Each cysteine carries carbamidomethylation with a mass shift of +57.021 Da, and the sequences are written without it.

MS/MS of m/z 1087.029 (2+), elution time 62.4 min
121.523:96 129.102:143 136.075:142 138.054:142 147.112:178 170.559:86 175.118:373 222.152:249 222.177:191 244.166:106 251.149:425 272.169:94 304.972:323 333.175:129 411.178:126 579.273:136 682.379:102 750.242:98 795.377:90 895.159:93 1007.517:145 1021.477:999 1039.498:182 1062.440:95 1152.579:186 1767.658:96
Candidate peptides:
#1 IHCSVQNTVIPEDFSIADK 90%
Modifications: only the fixed ones
Chemical formula: C94H149N25O32S
Explained intensity: 52%
Backbone bonds with an ion: 7 of 18
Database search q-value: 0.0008
Taxon: Mus musculus
Ions assigned:
| m/z | ion |
|---|---|
| 1021.477 | y9 |
| 251.149 | b2 |
| 1152.579 | b10 |
| 1039.498 | b9 |
| 147.112 | y1 |
| 129.102 | y1-H2O |
| 579.273 | b5-H2O |
| 333.175 | y3 |
| 411.178 | b3 |
| 795.377 | y7 |

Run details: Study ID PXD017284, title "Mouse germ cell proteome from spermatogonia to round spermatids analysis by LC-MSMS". Derived from Mus musculus. The sample: material: male germ cells; fraction: fraction 2. The digesting enzyme was trypsin. Note that the data were acquired on Q Exactive HF with HCD fragmentation.